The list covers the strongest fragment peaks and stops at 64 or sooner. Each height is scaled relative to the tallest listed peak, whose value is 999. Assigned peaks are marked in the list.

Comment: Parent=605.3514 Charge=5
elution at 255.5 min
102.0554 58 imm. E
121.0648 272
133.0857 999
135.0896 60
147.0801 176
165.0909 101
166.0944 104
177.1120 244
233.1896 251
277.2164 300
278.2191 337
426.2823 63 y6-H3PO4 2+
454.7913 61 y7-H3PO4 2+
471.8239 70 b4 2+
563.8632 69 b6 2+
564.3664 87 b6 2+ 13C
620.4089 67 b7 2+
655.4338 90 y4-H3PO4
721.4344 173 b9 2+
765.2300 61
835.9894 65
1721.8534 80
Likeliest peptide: [TMT6plex]-IEK[TMT6plex]LPSISDLDSIFGPVLS[Phospho]PK[TMT6plex] (90%)
Error: +6.4 ppm
Share of listed intensity explained: 19%
Cleavages seen: 4 of 20
From protein: SH3-containing GRB2-like protein 3-interacting protein 1 (Sgip1, Q8VD37)
Measured neutral mass: 3021.721 Da
Stretches of unproven order: I1-L4, P5-S6, S8-D9, L10-K21

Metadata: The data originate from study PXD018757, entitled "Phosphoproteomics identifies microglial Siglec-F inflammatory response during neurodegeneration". Sample source (organism): Mus musculus. Conditions of this sample: method: TMT labelled, phosphopeptide enrichment, LC-MS/MS. Enzyme used for proteolysis: trypsin. The fragmentation method was HCD.